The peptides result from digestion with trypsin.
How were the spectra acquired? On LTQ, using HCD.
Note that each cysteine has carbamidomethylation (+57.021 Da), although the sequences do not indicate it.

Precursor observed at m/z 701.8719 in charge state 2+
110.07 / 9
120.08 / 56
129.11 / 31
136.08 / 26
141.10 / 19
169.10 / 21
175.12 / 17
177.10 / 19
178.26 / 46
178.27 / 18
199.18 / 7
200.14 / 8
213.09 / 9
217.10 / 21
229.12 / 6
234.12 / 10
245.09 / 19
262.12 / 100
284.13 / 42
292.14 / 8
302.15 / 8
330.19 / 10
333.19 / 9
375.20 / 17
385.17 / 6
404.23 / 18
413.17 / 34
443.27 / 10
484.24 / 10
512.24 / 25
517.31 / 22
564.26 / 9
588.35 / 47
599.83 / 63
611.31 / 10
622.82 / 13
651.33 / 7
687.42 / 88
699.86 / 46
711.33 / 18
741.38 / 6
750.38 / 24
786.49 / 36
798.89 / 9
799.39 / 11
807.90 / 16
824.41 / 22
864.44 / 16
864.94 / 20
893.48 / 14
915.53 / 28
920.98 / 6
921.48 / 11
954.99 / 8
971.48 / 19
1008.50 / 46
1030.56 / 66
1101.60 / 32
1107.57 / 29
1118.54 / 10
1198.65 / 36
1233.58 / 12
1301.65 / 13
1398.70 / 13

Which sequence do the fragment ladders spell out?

Neutral precursor mass: 1401.729 Da, from m/z 701.8719 at charge 2+.

y-ion series, C-terminus onward, starting at 19.018 (water plus a proton):
y1 175.12: +156.10 = R
y3 333.19: +158.07 = a mass that would fit A + S, or G + T
y4 404.23: +71.04 = A
y5 517.31: +113.08 = L/I
y6 588.35: +71.04 = A
y7 687.42: +99.07 = V
y8 786.49: +99.07 = V
y9 915.53: +129.04 = E
y10 1030.56: +115.03 = D
y11 1101.60: +71.04 = A
y12 1198.65: +97.05 = P
Spacing between the final y ion and MH+: 204.09 = a mass that would fit F + G

So far the sequence reads <204.09>PADEVVALA<158.07>R, with masses in place of the unread parts. I and L are not distinguished.

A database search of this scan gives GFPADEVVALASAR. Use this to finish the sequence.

- GF: calculated 204.090, observed 204.09
- SA: calculated 158.069, observed 158.07
Calculated mass 1401.725 Da; observed 1401.729 Da.

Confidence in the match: secure, 99%
Peak identities: 687.42 = y7 | 1030.56 = y10 | 599.83 = y12 2+ | 120.08 = immonium F | 588.35 = y6 | 1198.65 = y12 | 786.49 = y8 | 413.17 = PADE internal | 1101.60 = y11 | 915.53 = y9 | 512.24 = PADEV internal | 517.31 = y5 | 177.10 = a2 | 404.23 = y4 | 175.12 = y1 | 611.31 = PADEVV internal | 333.19 = y3 | 302.15 = b3
Looks chimeric with: APDFFLFTCQR/2 at m/z 701.34, with 169.10 = b2 | 284.13 = b3 | 564.26 = y4 | 711.33 = y5 | 824.41 = y6 | 971.48 = y7 | 1118.54 = y8 | 1233.58 = y9